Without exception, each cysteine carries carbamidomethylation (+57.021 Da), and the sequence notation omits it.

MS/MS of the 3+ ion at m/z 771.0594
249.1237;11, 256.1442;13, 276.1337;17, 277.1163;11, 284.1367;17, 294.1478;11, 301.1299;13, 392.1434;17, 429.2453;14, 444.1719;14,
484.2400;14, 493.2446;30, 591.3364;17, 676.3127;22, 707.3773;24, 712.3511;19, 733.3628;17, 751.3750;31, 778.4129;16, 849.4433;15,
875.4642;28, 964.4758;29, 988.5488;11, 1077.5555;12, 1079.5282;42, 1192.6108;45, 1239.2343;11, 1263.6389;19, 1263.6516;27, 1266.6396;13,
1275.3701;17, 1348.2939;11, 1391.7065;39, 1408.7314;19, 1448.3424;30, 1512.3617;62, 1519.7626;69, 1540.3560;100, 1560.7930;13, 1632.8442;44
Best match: FQSFAGLPVTGEIDAATIAQM[Oxidation]K (prob. 0.90)
PTMs: oxidation on M21; Formula: C103H163N25O33S; Calculated monoisotopic mass: 2310.1566 Da; Precursor error: -0.1 ppm; Matched intensity: 27%; Bonds covered: 10 of 21
Peak labels:
249.1237;11 "unassigned", 256.1442;13 "unassigned", 276.1337;17 "b2", 277.1163;11 "unassigned", 284.1367;17 "unassigned", 294.1478;11 "y2", 301.1299;13 "unassigned", 392.1434;17 "unassigned", 429.2453;14 "y4-CH4SO", 444.1719;14 "unassigned",
484.2400;14 "int(PVTGE)", 493.2446;30 "y4", 591.3364;17 "unassigned", 676.3127;22 "unassigned", 707.3773;24 "y6", 712.3511;19 "unassigned", 733.3628;17 "b7-H2O", 751.3750;31 "b7", 778.4129;16 "y7", 849.4433;15 "y8",
875.4642;28 "unassigned", 964.4758;29 "y9", 988.5488;11 "unassigned", 1077.5555;12 "y10", 1079.5282;42 "unassigned", 1192.6108;45 "unassigned", 1239.2343;11 "unassigned", 1263.6389;19 "y12", 1263.6516;27 "unassigned", 1266.6396;13 "unassigned",
1275.3701;17 "unassigned", 1348.2939;11 "unassigned", 1391.7065;39 "unassigned", 1408.7314;19 "unassigned", 1448.3424;30 "unassigned", 1512.3617;62 "unassigned", 1519.7626;69 "unassigned", 1540.3560;100 "unassigned", 1560.7930;13 "y15", 1632.8442;44 "unassigned"

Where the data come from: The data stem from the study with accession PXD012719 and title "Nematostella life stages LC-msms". The biological source of the sample is Nematostella vectensis. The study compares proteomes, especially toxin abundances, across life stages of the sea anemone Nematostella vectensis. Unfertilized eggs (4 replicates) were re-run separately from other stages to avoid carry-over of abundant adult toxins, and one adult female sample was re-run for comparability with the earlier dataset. Digest: trypsin. Mass spectrometer used: Q Exactive. Fragment m/z values are singly charged equivalents where a charge could be assigned, and as recorded otherwise.